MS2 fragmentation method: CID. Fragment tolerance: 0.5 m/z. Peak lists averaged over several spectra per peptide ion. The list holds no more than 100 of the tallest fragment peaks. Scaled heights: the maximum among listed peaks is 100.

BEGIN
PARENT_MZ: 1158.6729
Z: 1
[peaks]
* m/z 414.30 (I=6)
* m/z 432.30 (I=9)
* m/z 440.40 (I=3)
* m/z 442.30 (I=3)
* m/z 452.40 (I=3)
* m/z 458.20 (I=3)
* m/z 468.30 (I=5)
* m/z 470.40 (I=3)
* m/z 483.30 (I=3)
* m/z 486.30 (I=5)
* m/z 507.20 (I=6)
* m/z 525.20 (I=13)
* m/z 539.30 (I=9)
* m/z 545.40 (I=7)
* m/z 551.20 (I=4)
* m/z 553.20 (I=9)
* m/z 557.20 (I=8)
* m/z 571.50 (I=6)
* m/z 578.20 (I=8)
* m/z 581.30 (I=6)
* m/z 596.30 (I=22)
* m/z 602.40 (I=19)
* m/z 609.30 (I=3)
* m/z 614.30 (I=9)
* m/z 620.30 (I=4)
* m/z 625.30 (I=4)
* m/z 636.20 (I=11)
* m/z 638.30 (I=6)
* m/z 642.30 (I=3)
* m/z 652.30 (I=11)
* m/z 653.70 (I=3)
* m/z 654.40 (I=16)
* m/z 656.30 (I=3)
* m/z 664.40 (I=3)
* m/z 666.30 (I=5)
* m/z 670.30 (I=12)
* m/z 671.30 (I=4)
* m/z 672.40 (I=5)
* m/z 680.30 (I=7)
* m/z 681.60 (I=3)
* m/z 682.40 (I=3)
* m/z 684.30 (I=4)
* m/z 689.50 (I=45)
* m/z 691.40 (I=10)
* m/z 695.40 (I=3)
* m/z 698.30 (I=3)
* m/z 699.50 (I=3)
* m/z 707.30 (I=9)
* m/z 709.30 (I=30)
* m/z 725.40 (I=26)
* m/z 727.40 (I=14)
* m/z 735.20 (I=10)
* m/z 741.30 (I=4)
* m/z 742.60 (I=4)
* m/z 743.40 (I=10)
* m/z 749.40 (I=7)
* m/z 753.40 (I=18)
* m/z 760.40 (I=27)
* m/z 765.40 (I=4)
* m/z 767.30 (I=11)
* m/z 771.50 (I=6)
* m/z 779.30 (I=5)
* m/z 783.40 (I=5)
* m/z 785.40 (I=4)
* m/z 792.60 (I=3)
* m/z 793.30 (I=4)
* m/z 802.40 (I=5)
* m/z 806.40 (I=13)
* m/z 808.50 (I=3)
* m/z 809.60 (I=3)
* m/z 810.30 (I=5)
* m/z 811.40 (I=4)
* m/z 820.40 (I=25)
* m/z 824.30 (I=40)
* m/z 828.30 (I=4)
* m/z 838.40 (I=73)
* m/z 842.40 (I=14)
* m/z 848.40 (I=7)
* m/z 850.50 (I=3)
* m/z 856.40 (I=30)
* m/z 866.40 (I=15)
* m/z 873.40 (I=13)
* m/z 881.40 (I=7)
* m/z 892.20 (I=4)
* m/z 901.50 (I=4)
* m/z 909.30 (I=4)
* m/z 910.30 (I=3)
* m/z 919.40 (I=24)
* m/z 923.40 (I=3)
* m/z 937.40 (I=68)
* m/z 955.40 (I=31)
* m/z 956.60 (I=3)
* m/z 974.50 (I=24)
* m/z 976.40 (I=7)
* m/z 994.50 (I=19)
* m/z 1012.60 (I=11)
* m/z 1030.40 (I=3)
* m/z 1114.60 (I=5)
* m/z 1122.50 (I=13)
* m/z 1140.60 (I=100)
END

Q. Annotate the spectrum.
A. y4 (432.30), b6-H2O (539.30), b6 (557.20), b7-H2O (596.30), y6 (602.40), b7 (614.30), y7 (689.50), b8-H2O (709.30), b8 (727.40), y8 (760.40), b9-H2O (838.40), b9 (856.40), y9 (873.40), b10-H2O (937.40), b10 (955.40), b10 M+1 (956.60), y10 (974.50), b11-H2O (994.50), b11 (1012.60), parent-H2O (1140.60)

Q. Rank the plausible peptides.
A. IATLASGLEVGK (secure, 99%)

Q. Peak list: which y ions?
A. y4, y6, y7, y8, y9 and y10.

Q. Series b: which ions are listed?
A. b6, b7, b8, b9, b10 and b11.

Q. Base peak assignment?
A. The ion at m/z 1140.60 is parent-H2O, corresponding to the whole peptide after loss of water.

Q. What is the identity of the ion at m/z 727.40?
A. mz=727.40; ion=b8; description=the first 8 residues (IATLASGL), charge 1+